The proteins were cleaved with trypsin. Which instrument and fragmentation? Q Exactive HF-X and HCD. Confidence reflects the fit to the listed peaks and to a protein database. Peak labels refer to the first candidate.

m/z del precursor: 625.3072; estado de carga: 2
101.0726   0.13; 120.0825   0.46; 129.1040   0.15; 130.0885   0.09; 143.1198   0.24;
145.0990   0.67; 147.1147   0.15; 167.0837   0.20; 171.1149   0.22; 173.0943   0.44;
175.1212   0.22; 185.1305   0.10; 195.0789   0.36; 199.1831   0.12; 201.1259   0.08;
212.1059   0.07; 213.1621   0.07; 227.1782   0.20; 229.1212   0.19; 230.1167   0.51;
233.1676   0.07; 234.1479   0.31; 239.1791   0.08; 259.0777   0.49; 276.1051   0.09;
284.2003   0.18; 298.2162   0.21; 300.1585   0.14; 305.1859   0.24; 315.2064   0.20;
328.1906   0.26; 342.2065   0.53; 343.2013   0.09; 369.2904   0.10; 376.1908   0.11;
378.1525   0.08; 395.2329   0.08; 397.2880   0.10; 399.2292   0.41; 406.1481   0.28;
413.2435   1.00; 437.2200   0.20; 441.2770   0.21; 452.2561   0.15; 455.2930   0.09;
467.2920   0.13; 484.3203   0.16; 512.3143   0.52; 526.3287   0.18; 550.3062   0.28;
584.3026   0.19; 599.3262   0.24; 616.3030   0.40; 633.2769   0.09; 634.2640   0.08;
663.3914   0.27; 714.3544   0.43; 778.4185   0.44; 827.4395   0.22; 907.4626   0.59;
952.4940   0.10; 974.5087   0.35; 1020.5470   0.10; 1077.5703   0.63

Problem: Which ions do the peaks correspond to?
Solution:
147.1147,y1 +K
234.1479,y2 +S
305.1859,y3 +A
452.2561,y4 +F
599.3262,y5 +F
714.3544,y6 +D
827.4395,y7 +L
974.5087,y8 +F
276.1051,b2 +QM[Oxidation]
129.1040,y1-18
130.0885,y1-17
212.1059,b2-64
259.0777,b2-17
406.1481,b3-17
633.2769,b5-18
634.2640,b5-17
101.0726,a1
616.3030,precursor-18(2+)
376.1908,FLD internal
120.0825,F immonium

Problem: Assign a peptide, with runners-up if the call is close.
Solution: QM[Oxidation]FLDFFASK
Probability correct: 99%
Other contenders: n/a
Looks chimeric with: TAGLEDIIFDR, charge 2, m/z 625.33; its peaks: b2 173.0943, y1 175.1212, b3 230.1167, b4 343.2013, y3 437.2200, y4 550.3062, y5 663.3914, y6 778.4185, y7 907.4626, y8 1020.5470, y9 1077.5703